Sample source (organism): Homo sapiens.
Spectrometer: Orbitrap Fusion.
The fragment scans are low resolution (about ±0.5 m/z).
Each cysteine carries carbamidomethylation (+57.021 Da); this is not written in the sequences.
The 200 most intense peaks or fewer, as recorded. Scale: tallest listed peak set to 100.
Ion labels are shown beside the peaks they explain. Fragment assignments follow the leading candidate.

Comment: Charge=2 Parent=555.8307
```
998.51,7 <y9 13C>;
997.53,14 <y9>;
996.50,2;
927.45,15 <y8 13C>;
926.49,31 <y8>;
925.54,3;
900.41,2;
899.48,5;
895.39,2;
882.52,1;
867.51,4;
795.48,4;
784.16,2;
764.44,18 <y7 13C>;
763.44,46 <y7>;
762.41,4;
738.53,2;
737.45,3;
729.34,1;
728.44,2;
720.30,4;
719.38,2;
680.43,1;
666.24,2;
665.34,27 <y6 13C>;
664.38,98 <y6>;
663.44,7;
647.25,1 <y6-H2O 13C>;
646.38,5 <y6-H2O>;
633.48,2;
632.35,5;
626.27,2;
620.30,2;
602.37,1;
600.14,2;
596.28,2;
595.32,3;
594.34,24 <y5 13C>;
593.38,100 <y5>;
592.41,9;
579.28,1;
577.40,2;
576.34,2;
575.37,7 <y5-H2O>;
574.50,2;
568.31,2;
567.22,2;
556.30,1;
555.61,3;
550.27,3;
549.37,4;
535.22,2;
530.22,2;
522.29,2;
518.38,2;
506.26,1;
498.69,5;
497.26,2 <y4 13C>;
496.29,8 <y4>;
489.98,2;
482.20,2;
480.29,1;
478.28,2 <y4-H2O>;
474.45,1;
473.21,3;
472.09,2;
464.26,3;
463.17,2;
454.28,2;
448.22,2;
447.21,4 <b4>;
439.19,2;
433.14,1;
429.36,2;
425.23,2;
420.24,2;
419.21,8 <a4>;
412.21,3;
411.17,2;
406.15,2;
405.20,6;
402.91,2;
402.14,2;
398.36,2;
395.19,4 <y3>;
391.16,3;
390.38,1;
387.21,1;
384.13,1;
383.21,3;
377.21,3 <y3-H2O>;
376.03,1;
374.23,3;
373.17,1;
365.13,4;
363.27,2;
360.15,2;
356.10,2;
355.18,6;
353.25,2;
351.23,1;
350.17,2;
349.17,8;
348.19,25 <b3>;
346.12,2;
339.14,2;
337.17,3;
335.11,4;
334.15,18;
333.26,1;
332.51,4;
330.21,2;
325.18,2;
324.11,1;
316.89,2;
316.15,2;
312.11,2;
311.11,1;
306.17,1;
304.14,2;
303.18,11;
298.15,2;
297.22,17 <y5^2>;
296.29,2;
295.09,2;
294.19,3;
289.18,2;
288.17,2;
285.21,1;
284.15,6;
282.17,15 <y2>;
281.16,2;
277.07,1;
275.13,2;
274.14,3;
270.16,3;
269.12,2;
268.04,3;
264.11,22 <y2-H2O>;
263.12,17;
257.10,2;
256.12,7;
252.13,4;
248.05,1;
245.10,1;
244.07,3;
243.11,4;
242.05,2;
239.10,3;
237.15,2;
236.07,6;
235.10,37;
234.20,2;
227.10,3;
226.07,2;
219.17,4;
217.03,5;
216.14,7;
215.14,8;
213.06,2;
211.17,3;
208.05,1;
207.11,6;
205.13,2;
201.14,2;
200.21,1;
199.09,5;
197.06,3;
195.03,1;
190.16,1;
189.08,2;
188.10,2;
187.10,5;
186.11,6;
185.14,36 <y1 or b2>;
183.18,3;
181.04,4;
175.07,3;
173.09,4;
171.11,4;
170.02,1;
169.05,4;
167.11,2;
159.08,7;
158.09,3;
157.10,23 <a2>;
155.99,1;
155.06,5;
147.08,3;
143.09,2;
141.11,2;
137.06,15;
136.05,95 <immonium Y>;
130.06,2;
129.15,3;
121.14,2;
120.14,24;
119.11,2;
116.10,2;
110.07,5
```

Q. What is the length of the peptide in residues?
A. The peptide is 10 residues long.

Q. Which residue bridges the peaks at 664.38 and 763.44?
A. Observed 99.06, residue mass 99.07, matched to valine (V).

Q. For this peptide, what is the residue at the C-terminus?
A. The residue is arginine (R).

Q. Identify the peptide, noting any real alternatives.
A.
- LAYVAPTIPR[+10.0083] (99%)